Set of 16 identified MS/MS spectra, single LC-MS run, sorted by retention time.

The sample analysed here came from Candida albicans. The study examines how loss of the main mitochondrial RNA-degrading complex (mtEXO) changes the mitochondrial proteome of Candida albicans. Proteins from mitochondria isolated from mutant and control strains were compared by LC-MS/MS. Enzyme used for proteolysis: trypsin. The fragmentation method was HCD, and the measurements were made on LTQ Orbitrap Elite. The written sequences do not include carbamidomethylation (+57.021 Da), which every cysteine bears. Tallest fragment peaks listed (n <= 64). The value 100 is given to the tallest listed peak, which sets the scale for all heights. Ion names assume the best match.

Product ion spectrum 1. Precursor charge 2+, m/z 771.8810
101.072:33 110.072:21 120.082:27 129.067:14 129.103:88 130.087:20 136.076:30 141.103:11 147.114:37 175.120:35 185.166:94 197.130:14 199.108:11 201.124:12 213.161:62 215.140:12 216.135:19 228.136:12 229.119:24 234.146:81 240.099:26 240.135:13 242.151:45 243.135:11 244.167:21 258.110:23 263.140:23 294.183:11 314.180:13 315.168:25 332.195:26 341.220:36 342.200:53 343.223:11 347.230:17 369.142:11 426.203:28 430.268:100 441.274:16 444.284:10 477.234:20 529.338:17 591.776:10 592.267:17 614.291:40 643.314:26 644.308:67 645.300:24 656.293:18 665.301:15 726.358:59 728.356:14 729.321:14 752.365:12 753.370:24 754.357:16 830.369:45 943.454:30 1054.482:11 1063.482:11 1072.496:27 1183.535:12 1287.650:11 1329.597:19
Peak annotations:
  185.166 a2
  129.103 y1-H2O
  234.146 y2
  213.161 b2
  830.369 y7
  614.291 y5
  147.114 y1
  101.072 Q immonium
  943.454 y8
  1072.496 y9
  110.072 H immonium
  130.087 y1-NH3
  477.234 y4
  1329.597 y11
  216.135 y2-H2O
  656.293 y11-H2O++
  592.267 y10-NH3++
  665.301 y11++
  729.321 y6
  1183.535 y10-NH3
  1054.482 y9-H2O
  591.776 y10-H2O++
Assignment: VLEQEITDHNESK as its M+1 isotope (confident)
Molecular formula: C64H104N18O26

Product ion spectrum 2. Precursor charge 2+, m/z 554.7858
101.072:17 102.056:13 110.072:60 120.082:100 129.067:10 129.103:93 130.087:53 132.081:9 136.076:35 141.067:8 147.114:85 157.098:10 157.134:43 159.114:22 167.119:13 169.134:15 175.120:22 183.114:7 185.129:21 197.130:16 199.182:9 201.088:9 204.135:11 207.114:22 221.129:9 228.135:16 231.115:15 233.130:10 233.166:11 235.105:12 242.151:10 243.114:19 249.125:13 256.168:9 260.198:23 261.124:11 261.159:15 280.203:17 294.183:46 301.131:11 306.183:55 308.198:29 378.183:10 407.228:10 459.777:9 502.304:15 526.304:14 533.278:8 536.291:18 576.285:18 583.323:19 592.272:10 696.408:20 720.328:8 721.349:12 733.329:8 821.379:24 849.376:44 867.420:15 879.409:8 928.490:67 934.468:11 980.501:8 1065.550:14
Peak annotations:
  129.103 y1-H2O
  147.114 y1
  130.087 y1-NH3
  849.376 b9
  821.379 a9
  260.198 y2
  101.072 a2
  867.420 y8
  102.056 E immonium
  129.067 b2
  592.272 b6
  242.151 b3
  720.328 b8
  980.501 y9
Assignment: GALNVDGAELK with a sodium ion in place of a proton (+21.982 Da); the site is not settled (probable)

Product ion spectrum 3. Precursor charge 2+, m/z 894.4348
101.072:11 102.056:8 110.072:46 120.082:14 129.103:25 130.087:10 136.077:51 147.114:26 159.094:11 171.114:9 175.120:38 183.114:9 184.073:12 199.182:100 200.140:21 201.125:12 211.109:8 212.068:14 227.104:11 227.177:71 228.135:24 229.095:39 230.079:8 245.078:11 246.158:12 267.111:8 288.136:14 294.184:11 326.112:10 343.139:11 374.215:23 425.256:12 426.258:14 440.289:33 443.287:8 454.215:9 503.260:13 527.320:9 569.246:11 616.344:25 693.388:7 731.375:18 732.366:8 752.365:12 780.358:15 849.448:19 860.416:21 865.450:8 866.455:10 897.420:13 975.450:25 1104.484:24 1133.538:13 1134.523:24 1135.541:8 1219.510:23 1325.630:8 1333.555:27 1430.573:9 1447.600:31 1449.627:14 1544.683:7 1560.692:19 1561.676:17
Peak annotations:
  199.182 a2
  227.177 b2
  229.095 int. NN
  175.120 y1
  1447.600 y12
  1333.555 y11
  616.344 y5
  975.450 y8
  228.135 int. IN
  1104.484 y9
  1219.510 y10
  374.215 y3
  200.140 int. IN-CO
  860.416 y7
  1560.692 y13
  731.375 y6
  503.260 y4
  246.158 y2
  101.072 Q immonium
  245.078 int. DE
  1430.573 y12-NH3
  102.056 E immonium
  230.079 int. ND
Assignment: LIINNDEDEDLEQAR as its M+1 isotope (confident)
Molecular formula: C73H119N21O31

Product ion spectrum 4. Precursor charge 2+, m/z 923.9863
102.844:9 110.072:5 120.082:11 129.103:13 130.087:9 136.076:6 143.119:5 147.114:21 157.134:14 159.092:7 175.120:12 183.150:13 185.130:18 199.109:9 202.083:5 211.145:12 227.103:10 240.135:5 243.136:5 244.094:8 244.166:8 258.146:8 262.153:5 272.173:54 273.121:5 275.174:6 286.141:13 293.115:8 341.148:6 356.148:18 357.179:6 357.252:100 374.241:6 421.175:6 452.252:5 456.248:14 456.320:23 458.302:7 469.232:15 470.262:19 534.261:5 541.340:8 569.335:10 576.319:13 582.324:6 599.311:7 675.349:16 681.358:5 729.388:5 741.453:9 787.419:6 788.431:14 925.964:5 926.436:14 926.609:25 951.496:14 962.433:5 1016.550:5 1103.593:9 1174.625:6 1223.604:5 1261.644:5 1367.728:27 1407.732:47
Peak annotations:
  147.114 y1
  470.262 b5
  185.130 b2
  157.134 a2
  129.103 y1-H2O
  1103.593 y11
  130.087 y1-NH3
  258.146 y2-NH3
  244.166 a3
  159.092 W immonium
  1174.625 y12
  275.174 y2
  374.241 y3
  1016.550 y10
  1261.644 y13
  452.252 b5-H2O
Assignment: LASPTNSASGATGGWIVQK as its M+2 isotope (confident)
Molecular formula: C80H129N23O27

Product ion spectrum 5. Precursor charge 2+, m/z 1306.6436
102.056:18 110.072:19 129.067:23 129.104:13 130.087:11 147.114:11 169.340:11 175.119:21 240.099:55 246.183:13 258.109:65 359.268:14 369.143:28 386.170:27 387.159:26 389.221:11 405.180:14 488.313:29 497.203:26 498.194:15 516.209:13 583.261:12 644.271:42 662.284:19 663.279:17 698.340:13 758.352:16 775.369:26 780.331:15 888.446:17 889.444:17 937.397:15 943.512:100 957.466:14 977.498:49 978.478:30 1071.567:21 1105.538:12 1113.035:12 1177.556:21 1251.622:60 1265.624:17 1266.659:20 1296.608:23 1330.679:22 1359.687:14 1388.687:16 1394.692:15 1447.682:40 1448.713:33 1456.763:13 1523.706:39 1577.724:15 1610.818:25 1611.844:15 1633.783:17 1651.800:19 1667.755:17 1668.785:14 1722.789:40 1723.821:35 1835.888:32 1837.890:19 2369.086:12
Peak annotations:
  943.512 y8
  258.109 b2
  240.099 b2-H2O
  644.271 b5-H2O
  1523.706 y13
  1835.888 y16
  488.313 y4
  369.143 b3-H2O
  386.170 int. QEQ
  497.203 b4-H2O
  775.369 b6
  1296.608 prec-H2O++
  1071.567 y9
  110.072 H immonium
  662.284 b5
  1651.800 y14
  102.056 a1
  1265.624 y11
  889.444 b7 iso1
  1633.783 y14-H2O
  1667.755 b14
  888.446 b7
  1394.692 y12
  405.180 int. EQF
  359.268 y3
  129.104 y1-H2O
  246.183 y2
  698.340 int. PTQEEL
  389.221 int. QFL
  130.087 y1-NH3
  147.114 y1
Assignment: EQEQFLLAQEEGHQPTQEELVK as its M+2 isotope (confident)
Molecular formula: C113H176N30O41

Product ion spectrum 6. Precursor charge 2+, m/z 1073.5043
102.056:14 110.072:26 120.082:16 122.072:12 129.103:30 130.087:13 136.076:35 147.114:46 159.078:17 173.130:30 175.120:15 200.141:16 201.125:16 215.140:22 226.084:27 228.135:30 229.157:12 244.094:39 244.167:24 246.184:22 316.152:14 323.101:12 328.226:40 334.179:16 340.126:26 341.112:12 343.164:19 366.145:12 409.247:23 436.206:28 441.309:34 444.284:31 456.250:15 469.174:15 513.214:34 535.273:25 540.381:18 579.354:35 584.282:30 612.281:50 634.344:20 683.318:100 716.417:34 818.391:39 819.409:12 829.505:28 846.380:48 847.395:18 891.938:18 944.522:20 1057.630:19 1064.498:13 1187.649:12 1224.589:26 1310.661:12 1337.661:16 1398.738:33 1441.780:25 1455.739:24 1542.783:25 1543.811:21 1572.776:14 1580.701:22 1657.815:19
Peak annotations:
  147.114 y1
  244.094 b2
  579.354 y5
  136.076 Y immonium
  716.417 y6
  1398.738 y12
  129.103 y1-H2O
  829.505 y7
  226.084 b2-H2O
  110.072 H immonium
  340.126 b3-H2O
  1542.783 y14
  1455.739 y13
  409.247 y3
  246.184 y2
  944.522 y8
  1657.815 y15
  1057.630 y9
  334.179 int. GLY
  469.174 b4-H2O
  102.056 a1
  130.087 y1-NH3
  229.157 y2-NH3
  341.112 b3-NH3
Assignment: ENNEDSGPDEIDLHGLYVK as its M+2 isotope (confident)
Molecular formula: C91H138N24O36

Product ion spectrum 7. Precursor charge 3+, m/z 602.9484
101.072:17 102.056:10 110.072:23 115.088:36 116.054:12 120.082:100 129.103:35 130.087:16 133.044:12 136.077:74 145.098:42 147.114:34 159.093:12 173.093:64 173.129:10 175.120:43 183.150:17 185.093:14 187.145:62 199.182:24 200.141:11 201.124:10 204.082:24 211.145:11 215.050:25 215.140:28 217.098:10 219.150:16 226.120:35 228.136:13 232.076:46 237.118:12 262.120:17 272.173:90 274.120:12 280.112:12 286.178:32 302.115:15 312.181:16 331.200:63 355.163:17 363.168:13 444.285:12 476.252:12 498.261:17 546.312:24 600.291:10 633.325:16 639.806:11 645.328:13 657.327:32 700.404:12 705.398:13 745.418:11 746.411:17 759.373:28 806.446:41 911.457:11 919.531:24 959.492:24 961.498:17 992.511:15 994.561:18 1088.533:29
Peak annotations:
  120.082 F immonium
  232.076 b2
  175.120 y1
  657.327 y10++
  1088.533 y8
  759.373 y5
  959.492 y7
  204.082 a2
  110.072 H immonium
  101.072 Q immonium
  355.163 int. PQE
  498.261 y3
  312.181 y2
  645.328 y4
  159.093 W immonium
  133.044 C(cam) immonium
  600.291 y9-NH3++
  102.056 E immonium
Assignment: ACFNPQESINFWHR as its M+1 isotope (confident)
Molecular formula: C81H112N24O22S

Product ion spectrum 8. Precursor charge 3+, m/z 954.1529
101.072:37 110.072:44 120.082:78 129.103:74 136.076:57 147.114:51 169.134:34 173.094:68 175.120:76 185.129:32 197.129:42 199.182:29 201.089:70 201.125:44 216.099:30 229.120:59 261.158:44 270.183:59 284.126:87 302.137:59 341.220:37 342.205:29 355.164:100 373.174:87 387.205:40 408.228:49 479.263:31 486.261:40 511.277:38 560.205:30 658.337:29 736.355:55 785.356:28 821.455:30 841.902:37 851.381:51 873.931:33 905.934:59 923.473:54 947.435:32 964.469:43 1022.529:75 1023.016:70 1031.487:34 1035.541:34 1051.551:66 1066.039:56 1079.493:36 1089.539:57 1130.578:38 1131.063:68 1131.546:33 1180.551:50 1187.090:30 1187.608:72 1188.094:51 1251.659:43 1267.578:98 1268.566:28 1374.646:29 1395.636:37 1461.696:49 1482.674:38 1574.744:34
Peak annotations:
  355.164 b4-H2O
  284.126 b3-H2O
  373.174 b4
  120.082 F immonium
  175.120 y1
  1022.529 y18++
  201.089 b2
  173.094 a2
  302.137 b3
  136.076 Y immonium
  1066.039 y19++
  923.473 y16++
  1461.696 y12
  110.072 H immonium
  486.261 b5
  511.277 y4
  101.072 Q immonium
  1035.541 y8
Assignment: AETAILESPTTGIISSHDYTLFHQAR as its M+2 isotope (confident)
Molecular formula: C126H196N34O42

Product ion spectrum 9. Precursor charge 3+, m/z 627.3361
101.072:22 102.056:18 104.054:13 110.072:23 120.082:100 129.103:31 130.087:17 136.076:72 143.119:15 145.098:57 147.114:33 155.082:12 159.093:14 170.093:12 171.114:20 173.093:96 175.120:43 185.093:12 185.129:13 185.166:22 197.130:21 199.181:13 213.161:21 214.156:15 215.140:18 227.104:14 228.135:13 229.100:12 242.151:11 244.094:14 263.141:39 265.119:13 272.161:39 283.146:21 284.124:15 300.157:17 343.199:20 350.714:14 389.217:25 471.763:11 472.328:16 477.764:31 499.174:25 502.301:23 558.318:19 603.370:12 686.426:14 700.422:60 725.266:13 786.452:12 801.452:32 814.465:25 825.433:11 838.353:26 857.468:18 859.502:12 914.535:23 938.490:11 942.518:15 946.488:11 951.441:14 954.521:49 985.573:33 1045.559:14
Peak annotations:
  700.422 y6
  175.120 y1
  838.353 b7
  499.174 b4
  814.465 y7
  110.072 H immonium
  102.056 E immonium
  472.328 y4
  350.714 y6++
  951.441 b8
  725.266 b6
  104.054 M immonium
  603.370 y5
Assignment: SCHNPELILNPMIIAR as its M+2 isotope (confident)
Molecular formula: C81H136N24O23S2

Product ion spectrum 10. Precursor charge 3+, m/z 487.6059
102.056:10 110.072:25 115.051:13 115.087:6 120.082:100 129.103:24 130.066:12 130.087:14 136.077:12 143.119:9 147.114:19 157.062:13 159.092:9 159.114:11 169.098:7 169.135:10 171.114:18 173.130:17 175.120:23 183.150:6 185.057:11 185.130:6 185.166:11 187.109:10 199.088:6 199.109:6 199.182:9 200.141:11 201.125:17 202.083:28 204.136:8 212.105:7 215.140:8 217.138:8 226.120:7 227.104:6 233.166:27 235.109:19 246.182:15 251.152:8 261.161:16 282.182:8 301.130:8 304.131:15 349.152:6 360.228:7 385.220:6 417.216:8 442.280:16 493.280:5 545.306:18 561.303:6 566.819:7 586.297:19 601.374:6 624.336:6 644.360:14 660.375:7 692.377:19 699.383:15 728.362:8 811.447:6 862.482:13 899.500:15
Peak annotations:
  120.082 F immonium
  202.083 b2
  110.072 H immonium
  129.103 y1-H2O
  147.114 y1
  586.297 y5
  899.500 y8
  699.383 y6
  130.087 y1-NH3
  185.057 b2-NH3
  360.228 int. FLV
  385.220 y3
  561.303 b5
  349.152 b3
Assignment: SNFLVSLISNHTK as its M+1 isotope (confident)
Molecular formula: C65H106N18O20

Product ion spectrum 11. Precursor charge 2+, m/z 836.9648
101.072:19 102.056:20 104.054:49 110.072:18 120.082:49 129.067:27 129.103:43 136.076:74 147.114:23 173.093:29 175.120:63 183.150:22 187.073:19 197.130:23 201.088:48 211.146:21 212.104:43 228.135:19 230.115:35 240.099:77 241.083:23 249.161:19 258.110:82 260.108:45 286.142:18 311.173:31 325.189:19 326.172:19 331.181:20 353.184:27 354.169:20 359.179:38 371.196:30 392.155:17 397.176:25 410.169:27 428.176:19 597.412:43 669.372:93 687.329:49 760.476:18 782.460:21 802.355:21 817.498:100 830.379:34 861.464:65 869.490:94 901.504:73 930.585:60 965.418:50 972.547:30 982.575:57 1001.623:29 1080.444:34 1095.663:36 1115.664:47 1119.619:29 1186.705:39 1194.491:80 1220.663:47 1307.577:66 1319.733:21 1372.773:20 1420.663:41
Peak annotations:
  817.498 y7
  258.110 int. DAA
  136.076 Y immonium
  175.120 y1
  930.585 y8
  201.088 b2
  1115.664 y10
  597.412 y5
  1186.705 y11
  173.093 a2
  1001.623 y9
  397.176 b4-H2O
  1372.773 y13
  102.056 a1
  286.142 int. AVD
  760.476 y6
Assignment: EAVDAANAIGYPLIVR as its M+1 isotope (confident)
Molecular formula: C75H122N20O23

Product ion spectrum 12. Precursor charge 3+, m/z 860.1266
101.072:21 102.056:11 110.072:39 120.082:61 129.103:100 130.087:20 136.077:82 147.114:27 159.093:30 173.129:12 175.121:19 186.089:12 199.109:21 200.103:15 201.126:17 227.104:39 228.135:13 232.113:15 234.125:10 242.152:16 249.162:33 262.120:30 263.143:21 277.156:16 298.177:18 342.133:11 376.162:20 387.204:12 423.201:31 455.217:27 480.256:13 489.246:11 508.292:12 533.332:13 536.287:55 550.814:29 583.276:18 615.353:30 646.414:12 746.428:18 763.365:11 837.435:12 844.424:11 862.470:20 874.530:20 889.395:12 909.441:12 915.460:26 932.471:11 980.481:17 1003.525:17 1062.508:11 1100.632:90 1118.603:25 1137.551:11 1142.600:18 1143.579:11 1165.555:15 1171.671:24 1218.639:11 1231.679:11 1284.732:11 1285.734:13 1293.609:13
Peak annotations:
  129.103 y1-H2O
  1100.632 y10
  136.077 Y immonium
  249.162 a2
  550.814 y10++
  147.114 y1
  455.217 b7++
  1171.671 y11
  101.072 Q immonium
  874.530 y8
  130.087 y1-NH3
  583.276 b10++
  1142.600 y21-NH3++
  980.481 b8
  277.156 b2
  1165.555 b10
  1293.609 b11
  1285.734 y12 iso1
  533.332 y5
  173.129 y3++
  909.441 b7
  646.414 y6
  102.056 E immonium
  342.133 int. PED
  1284.732 y12
Assignment: YIKPEDYANAQLAPELDLSTVVK as its M+1 isotope (confident)
Molecular formula: C117H185N27O38

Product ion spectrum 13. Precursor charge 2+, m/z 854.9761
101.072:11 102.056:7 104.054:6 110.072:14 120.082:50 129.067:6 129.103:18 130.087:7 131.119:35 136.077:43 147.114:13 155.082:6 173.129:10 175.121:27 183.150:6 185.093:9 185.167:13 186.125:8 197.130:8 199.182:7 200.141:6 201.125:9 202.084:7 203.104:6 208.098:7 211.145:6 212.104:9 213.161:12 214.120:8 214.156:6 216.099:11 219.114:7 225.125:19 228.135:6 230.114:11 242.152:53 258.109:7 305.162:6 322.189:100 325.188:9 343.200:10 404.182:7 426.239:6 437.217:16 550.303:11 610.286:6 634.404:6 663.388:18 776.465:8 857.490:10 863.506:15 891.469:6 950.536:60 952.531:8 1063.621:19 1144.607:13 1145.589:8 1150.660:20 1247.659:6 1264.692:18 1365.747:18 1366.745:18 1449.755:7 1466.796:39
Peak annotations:
  322.189 y2
  950.536 y8
  242.152 b2
  120.082 F immonium
  1466.796 y13
  175.121 y1
  1150.660 y10
  1063.621 y9
  225.125 b2-NH3
  1366.745 y12 iso1
  1365.747 y12
  1264.692 y11
  663.388 y5
  437.217 y3
  863.506 y7
  550.303 y4
  216.099 int. TN
  101.072 Q immonium
  230.114 int. QT
  173.129 int. SI-CO
  343.200 b3
  185.093 int. TT-H2O
  212.104 int. QT-H2O
  201.125 int. SI
  325.188 b3-H2O
  776.465 y6
  404.182 int. TTNS
  202.084 int. NS
  203.104 int. TT
  214.156 a2
  426.239 b4-H2O
  305.162 y2-NH3
Assignment: IQTTNSISSIIIDFR as its M+1 isotope (confident)
Molecular formula: C75H126N20O25

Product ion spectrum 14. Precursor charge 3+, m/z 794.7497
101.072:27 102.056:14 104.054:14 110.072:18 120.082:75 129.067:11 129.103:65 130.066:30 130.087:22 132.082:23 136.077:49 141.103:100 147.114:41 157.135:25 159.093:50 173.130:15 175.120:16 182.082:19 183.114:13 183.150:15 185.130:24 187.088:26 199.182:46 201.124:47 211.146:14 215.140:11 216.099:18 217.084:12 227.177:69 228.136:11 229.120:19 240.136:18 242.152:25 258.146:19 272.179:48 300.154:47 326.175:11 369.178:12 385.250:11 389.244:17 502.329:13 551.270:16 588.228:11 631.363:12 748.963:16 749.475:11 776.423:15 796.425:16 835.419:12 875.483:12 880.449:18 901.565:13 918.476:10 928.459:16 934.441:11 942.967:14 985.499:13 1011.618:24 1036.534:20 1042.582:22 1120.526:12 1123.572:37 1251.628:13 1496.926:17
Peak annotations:
  129.103 y1-H2O
  136.077 Y immonium
  300.154 b3
  147.114 y1
  157.135 a2
  185.130 b2
  130.087 y1-NH3
  928.459 y17++
  102.056 E immonium
  835.419 y15++
  1120.526 y10
  918.476 y8
Assignment: LADILSVLATTYSDEGNRDSLK as its M+1 isotope (probable)
Molecular formula: C102H169N27O38

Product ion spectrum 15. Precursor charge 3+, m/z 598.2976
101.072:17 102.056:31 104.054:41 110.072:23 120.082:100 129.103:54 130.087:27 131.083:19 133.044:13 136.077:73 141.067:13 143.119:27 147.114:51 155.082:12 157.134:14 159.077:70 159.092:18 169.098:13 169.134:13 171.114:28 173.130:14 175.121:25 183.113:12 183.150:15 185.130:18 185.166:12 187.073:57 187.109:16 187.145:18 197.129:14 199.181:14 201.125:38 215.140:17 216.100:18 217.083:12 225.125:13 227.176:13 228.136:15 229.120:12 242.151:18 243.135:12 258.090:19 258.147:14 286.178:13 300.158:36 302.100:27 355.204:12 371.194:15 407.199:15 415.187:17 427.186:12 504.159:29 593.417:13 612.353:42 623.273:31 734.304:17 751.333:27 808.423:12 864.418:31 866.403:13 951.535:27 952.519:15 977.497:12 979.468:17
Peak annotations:
  159.077 a2
  187.073 b2
  129.103 y1-H2O
  147.114 y1
  104.054 M immonium
  300.158 b3
  864.418 y7
  102.056 E immonium
  623.273 y5
  751.333 y6
  130.087 y1-NH3
  302.100 int. ADD
  415.187 int. LADD
  734.304 y6-NH3
  101.072 Q immonium
  371.194 b4
  407.199 y3
  258.147 y2-H2O
  977.497 y8
Assignment: DALADDITLLQSEMEK as its M+1 isotope (confident)
Molecular formula: C75H126N18O30S

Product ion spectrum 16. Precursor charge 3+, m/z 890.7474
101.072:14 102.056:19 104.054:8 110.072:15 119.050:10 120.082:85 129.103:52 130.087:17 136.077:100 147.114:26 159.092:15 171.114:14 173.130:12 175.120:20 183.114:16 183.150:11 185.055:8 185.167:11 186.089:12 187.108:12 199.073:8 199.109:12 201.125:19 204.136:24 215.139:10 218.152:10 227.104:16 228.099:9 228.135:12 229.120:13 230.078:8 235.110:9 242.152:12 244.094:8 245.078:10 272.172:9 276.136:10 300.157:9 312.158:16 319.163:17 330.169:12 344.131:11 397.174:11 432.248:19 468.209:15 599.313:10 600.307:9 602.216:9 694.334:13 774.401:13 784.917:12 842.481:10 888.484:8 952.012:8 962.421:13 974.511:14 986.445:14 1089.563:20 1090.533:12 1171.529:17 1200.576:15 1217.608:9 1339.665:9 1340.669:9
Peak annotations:
  136.077 Y immonium
  129.103 y1-H2O
  147.114 y1
  204.136 y2
  201.125 b2
  102.056 E immonium
  432.248 y4
  130.087 y1-NH3
  319.163 y3
  312.158 b3-H2O
  183.114 b2-H2O
  1200.576 y11-NH3
  101.072 Q immonium
  774.401 y7
  187.108 y2-NH3
  173.130 a2
  330.169 b3
  344.131 int. PMD
  602.216 int. PMDEE
  1217.608 y11
  600.307 y11-H2O++
  104.054 M immonium
Assignment: LSEAPMDEESSYIQDSLNDILDGK as its M+1 isotope (probable)
Molecular formula: C112H177N27O46S